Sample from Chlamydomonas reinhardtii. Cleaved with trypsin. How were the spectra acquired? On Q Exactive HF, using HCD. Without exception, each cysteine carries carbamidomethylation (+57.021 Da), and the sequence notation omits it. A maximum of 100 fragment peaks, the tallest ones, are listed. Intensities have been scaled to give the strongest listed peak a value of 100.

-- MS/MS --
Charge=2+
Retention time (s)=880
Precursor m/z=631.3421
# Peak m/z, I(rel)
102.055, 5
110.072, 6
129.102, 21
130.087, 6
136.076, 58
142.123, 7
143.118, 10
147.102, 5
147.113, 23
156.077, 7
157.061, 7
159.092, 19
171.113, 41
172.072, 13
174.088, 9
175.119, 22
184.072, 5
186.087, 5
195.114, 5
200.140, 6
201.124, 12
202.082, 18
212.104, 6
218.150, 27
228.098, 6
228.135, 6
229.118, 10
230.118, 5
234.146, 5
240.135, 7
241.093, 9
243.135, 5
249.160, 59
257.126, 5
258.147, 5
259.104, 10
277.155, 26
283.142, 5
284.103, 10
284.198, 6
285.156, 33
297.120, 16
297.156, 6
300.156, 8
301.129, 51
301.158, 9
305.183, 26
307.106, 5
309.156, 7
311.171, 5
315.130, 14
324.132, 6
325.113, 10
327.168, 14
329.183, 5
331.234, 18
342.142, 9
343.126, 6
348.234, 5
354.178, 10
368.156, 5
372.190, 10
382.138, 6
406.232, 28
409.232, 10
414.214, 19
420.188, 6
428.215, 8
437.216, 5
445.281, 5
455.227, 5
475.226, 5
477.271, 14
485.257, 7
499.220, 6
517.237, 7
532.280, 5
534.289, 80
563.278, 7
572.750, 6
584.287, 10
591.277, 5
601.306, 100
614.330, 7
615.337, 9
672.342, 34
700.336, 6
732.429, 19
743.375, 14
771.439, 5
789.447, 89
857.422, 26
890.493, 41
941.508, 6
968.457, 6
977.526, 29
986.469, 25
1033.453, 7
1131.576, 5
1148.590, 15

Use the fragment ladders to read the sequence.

Precursor m/z 631.3421, charge 2+, neutral mass 1260.670 Da.

y ladder, read from the C-terminal end, beginning with water plus a proton (19.018):
y1 147.113: +128.095 = K
y2 218.150: +71.037 = A
y3 305.183: +87.033 = S
y4 406.232: +101.049 = T
y5 477.271: +71.039 = A
y6 534.289: +57.018 = G
y8 732.429: +198.140 = tentatively V + V
y9 789.447: +57.018 = G
y10 890.493: +101.046 = T
y11 977.526: +87.033 = S
y13 1148.590: +171.064 = possibly G + N (order not shown)
Step from the final y ion to the whole peptide (MH+): 113.09 = L/I

Here is the b series, read from the N-terminus and starting from a proton (1.007):
b2 171.113: +170.106 = possibly A + V, or G + L/I (order not shown)
b3 285.156: +114.043 = N
b4 372.190: +87.034 = S

From b 171.113, y 1148.590 and the neutral mass: 57.02 = G

Reading, N- to C-terminus: LGNSTG<198.140>GATSAK (unresolved stretches are given as masses). Each L may be isoleucine.

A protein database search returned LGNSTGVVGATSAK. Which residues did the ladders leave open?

- VV: calculated 198.137, observed 198.140
Whole peptide: calculated 1260.667 Da, measured 1260.670.

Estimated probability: 0.99
Fragment matches: y1-H2O+ = 129.10; y1-NH3+ = 130.09; a2+ = 143.12; y1+ = 147.11; b2+ = 171.11; y2-H2O+ = 200.14; y2-NH3+ = 201.12; y2+ = 218.15; internal-VGA = 228.14; internal-TGV-H2O = 240.14; internal-GNS-H2O = 241.09; internal-TGV = 258.15; internal-GNS = 259.10; b3+ = 285.16; y3+ = 305.18; internal-VGAT = 329.18; b4-H2O+ = 354.18; b4+ = 372.19; y4+ = 406.23; b5-H2O+ = 455.23; y5+ = 477.27; y6+ = 534.29; y8+ = 732.43; y9-H2O+ = 771.44; y9+ = 789.45; y10+ = 890.49; y11+ = 977.53; y13-NH3+ = 1131.58; y13+ = 1148.59
Probably mixed in: YLENAAPGGAGSR (2+, m/z 631.81): y1+ = 175.12; b2+ = 277.16; b5+ = 591.28; y7+ = 601.31; y8+ = 672.34; y9+ = 743.38; y10+ = 857.42; y11+ = 986.47